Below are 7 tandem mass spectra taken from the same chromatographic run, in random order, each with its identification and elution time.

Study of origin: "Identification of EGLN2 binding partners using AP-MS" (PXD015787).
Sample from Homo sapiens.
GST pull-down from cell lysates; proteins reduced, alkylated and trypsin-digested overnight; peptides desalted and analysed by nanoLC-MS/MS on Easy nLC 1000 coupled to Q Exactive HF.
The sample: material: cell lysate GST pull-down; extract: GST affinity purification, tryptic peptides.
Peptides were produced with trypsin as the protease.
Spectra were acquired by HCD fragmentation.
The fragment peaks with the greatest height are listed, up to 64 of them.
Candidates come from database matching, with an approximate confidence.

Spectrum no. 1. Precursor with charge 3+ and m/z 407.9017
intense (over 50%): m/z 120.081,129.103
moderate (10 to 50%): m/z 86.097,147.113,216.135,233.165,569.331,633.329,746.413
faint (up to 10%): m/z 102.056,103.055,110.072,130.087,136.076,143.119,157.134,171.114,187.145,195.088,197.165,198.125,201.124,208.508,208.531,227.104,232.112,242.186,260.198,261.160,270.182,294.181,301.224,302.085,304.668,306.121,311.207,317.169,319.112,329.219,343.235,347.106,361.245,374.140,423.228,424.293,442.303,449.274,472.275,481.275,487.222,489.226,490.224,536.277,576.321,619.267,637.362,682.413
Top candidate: FLSKLPEM(ox)LK [firm, 99%]
Fragment assignments: 120.08 immonium F | 129.10 y(1)-H2O | 86.10 immonium L/I | 633.33 y(5) | 216.14 internal SK | 569.33 y(5)-CH4SO | 233.17 a(2) | 746.41 y(6) | 147.11 y(1) | 130.09 y(1)-NH3 | 329.22 internal LSK | 682.41 y(6)-CH4SO | 311.21 internal LSK-H2O | 374.14 internal PEM(ox) | 260.20 y(2) | 317.17 y(5)(2+) | 442.30 internal LSKL | 198.13 internal SK-H2O | 343.24 y(3)-CH4SO | 487.22 internal LPEM(ox) | 536.28 y(4) | 261.16 b(2) | 472.28 y(4)-CH4SO | 481.28 y(8)(2+) | 227.10 internal PE | 242.19 y(2)-H2O | 201.12 internal LS | 102.06 immonium E | 449.27 y(8)-CH4SO(2+)
tR = 22.5 min

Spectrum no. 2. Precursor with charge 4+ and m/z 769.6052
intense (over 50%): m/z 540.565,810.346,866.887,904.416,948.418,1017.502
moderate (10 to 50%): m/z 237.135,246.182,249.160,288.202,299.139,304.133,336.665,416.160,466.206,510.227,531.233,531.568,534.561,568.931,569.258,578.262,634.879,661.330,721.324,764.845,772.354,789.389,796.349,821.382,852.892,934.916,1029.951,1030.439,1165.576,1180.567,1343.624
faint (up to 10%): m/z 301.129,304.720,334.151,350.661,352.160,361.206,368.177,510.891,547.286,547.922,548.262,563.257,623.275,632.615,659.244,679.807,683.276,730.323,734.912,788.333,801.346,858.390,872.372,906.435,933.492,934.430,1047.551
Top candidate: HVDNPHGDGRC(cam)ITC(cam)IYYLN(deam)QNWDVK [firm, 98%]
Fragment assignments: 904.42 y(7) | 866.89 b(15)(2+) | 810.35 b(14)(2+) | 948.42 b(16)(2+) | 1017.50 y(8) | 540.57 b(14)(3+) | 1180.57 y(9) | 789.39 y(6) | 578.26 b(15)(3+) | 466.21 b(4) | 1343.62 y(10) | 246.18 y(2) | 237.14 b(2) | 661.33 y(5) | 416.16 internal NWD | 1029.95 b(17)(2+) | 772.35 y(6)-NH3 | 721.32 b(13)-H2O(2+) | 801.35 b(14)-H2O(2+) | 632.62 b(16)(3+) | 352.16 b(3) | 730.32 b(13)(2+) | 361.21 y(3) | 563.26 b(5) | 872.37 b(8) | 547.29 y(4) | 334.15 b(3)-H2O | 350.66 b(6)(2+) | 679.81 b(12)(2+) | 301.13 internal NW
tR = 30.8 min

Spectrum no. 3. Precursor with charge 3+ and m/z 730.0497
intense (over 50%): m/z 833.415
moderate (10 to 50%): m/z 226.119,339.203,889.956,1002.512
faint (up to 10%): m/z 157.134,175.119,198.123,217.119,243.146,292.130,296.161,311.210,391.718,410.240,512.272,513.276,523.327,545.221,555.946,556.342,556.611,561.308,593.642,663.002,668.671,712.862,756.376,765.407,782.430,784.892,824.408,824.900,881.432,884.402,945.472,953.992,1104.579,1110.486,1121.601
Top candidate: ALPQLPGSSSEPLEPEPGRAR [firm, 99%]
Fragment assignments: 833.42 y(16)(2+) | 226.12 internal PQ | 889.96 y(17)(2+) | 339.20 internal LPQ | 1002.51 y(19)(2+) | 824.90 y(16)-NH3(2+) | 561.31 y(10)(2+) | 782.43 y(7) | 391.72 y(7)(2+) | 784.89 y(15)(2+) | 824.41 y(16)-H2O(2+) | 157.13 a(2) | 198.12 internal PQ-CO | 410.24 b(4) | 953.99 y(18)(2+) | 1121.60 y(10) | 945.47 y(18)-NH3(2+) | 765.41 y(7)-NH3 | 175.12 y(1) | 1104.58 y(10)-NH3 | 712.86 y(13)(2+) | 545.22 internal PGSSSE | 881.43 y(17)-NH3(2+) | 756.38 y(14)(2+) | 523.33 b(5)
tR = 26.9 min

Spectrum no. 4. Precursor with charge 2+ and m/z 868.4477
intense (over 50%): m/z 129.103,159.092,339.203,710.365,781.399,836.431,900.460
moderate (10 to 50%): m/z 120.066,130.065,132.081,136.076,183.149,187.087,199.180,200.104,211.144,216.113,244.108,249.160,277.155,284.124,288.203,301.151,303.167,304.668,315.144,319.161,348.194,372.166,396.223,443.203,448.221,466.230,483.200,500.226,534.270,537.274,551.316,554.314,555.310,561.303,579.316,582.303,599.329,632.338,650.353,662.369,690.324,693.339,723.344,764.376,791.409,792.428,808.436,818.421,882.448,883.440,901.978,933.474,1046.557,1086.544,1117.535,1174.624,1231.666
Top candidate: SSKYIAWPLQGWQAT [firm, 99%]
Fragment assignments: 900.46 y(8) | 836.43 b(7) | 159.09 immonium W | 339.20 internal PLQ | 710.37 internal PLQGWQ | 372.17 internal QGW | 466.23 b(4) | 650.35 b(6) | 582.30 internal PLQGW | 301.15 y(3)-H2O | 579.32 b(5) | 448.22 b(4)-H2O | 808.44 a(7) | 244.11 internal GW | 1086.54 y(9) | 136.08 immonium Y | 818.42 b(7)-H2O | 183.15 internal PL-CO | 396.22 internal PLQG | 303.17 b(3) | 211.14 internal PL | 249.16 internal YI-CO | 120.07 y(1) | 443.20 internal GWQA | 277.16 internal YI | 315.14 internal WQ | 1231.67 b(11) | 883.44 y(8)-NH3 | 348.19 internal YIA | 561.30 b(5)-H2O | 319.16 y(3) | 551.32 a(5) | 632.34 b(6)-H2O | 1174.62 b(10) | 933.47 b(8) | 534.27 internal YIAW | 216.11 internal GW-CO | 690.32 y(6) | 1046.56 b(9) | 500.23 internal QGWQ | 200.10 internal QA | 882.45 y(8)-H2O
tR = 40.2 min

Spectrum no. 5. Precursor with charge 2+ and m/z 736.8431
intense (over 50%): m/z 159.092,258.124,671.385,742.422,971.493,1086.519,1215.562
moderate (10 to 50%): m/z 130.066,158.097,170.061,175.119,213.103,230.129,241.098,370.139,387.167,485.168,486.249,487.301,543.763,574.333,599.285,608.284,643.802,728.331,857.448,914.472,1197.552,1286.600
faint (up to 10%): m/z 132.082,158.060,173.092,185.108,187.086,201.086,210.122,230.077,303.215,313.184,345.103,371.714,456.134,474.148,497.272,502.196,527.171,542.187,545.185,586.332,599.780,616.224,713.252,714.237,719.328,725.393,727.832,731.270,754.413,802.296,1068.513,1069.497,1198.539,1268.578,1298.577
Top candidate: WAEDGGDAPSPSKR [firm, 99%]
Fragment assignments: 671.39 y(6) | 742.42 y(7) | 159.09 immonium W | 971.49 y(10) | 258.12 b(2) | 1215.56 y(12) | 1086.52 y(11) | 230.13 a(2) | 1286.60 y(13) | 643.80 y(13)(2+) | 728.33 prec-NH3(2+) | 175.12 y(1) | 487.30 y(4) | 914.47 y(9) | 608.28 y(12)(2+) | 857.45 y(8) | 387.17 b(3) | 486.25 y(10)(2+) | 1197.55 y(12)-H2O | 574.33 y(5) | 599.29 y(12)-H2O(2+) | 543.76 y(11)(2+) | 502.20 b(4) | 731.27 b(7) | 727.83 prec-H2O(2+) | 1198.54 y(12)-NH3 | 371.71 y(7)(2+) | 713.25 b(7)-H2O | 1069.50 y(11)-NH3 | 1298.58 b(13) | 230.08 internal DGG | 345.10 internal DGGD | 1068.51 y(11)-H2O | 303.22 y(2) | 497.27 internal PSPSK | 1268.58 y(13)-H2O | 725.39 y(7)-NH3 | 802.30 b(8) | 201.09 internal AE | 173.09 internal AE-CO
tR = 10.1 min

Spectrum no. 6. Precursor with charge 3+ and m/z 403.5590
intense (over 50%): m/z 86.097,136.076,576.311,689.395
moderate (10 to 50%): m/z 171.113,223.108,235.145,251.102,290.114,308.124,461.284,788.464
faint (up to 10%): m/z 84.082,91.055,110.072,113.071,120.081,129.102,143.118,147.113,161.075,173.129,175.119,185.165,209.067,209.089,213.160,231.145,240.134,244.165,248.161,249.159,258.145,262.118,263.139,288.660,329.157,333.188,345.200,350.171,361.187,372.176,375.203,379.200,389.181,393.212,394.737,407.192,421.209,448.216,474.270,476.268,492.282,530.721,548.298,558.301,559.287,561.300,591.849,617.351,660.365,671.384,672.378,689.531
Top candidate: LGSYVIN(deam)GRTK [firm, 99%]
Fragment assignments: 86.10 immonium L/I | 576.31 y(5) | 136.08 immonium Y | 689.40 y(6) | 290.11 internal GSY-H2O | 461.28 y(4) | 223.11 internal SY-CO | 308.12 internal GSY | 788.46 y(7) | 235.15 internal YV-CO | 251.10 internal SY | 171.11 b(2) | 143.12 a(2) | 559.29 y(5)-NH3 | 407.19 internal GSYV | 185.17 internal VI-CO | 84.08 immonium K-NH3 | 558.30 y(5)-H2O | 129.10 y(1)-H2O | 671.38 y(6)-H2O | 258.15 b(3) | 350.17 internal SYV | 393.21 a(4) | 345.20 y(6)(2+) | 147.11 y(1) | 263.14 internal YV | 672.38 y(6)-NH3 | 231.15 y(4)(2+) | 421.21 b(4) | 288.66 y(5)(2+) | 329.16 internal N(deam)GR | 240.13 b(3)-H2O | 213.16 internal VI | 548.30 y(10)(2+) | 248.16 y(2) | 394.74 y(7)(2+) | 476.27 y(8)(2+)
tR = 15.0 min

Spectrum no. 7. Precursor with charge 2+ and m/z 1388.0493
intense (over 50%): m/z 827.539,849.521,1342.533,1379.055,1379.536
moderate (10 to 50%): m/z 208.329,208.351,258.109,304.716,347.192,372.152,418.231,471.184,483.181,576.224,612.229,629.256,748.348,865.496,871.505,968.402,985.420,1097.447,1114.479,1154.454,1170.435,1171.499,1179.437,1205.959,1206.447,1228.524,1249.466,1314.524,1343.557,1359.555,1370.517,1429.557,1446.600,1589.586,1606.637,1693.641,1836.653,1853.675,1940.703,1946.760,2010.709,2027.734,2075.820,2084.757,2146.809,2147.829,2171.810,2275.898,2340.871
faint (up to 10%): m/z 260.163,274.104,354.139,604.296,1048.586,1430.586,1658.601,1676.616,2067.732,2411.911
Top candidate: QENQEAEREGGMSC(cam)SC(cam)SSGSGEASAGL [firm, 99%]
Fragment assignments: 1379.54 prec-NH3(2+) | 1342.53 b(12)-NH3 | 1379.06 prec-H2O(2+) | 1359.56 b(12) | 1853.68 b(16) | 258.11 b(2) | 1171.50 b(10) | 1114.48 b(9) | 1206.45 b(23)-NH3(2+) | 1097.45 b(9)-NH3 | 1940.70 b(17) | 1606.64 b(14) | 1589.59 b(14)-NH3 | 968.40 b(8)-NH3 | 1446.60 b(13) | 2084.76 b(19) | 372.15 b(3) | 2010.71 b(18)-NH3 | 1693.64 b(15) | 1179.44 b(22)(2+) | 1946.76 y(20) | 2147.83 y(22) 13C | 1836.65 b(16)-NH3 | 612.23 b(5)-NH3 | 748.35 y(9) | 1228.52 b(11) | 985.42 b(8) | 483.18 b(4)-NH3 | 2027.73 b(18) | 418.23 y(5) | 347.19 y(4) | 1429.56 b(13)-NH3 | 1154.45 b(10)-NH3 | 1170.44 b(22)-H2O(2+) | 2075.82 y(21) | 1249.47 b(24)-H2O(2+) | 2340.87 b(22)-NH3 | 629.26 b(5) | 2146.81 y(22) | 2171.81 b(20) | 1205.96 b(23)-H2O(2+) | 2275.90 y(23) | 2067.73 b(19)-NH3 | 354.14 b(3)-H2O | 1676.62 b(15)-NH3 | 260.16 y(3) | 604.30 y(7) | 274.10 internal SGE | 2411.91 b(23)-NH3
tR = 17.3 min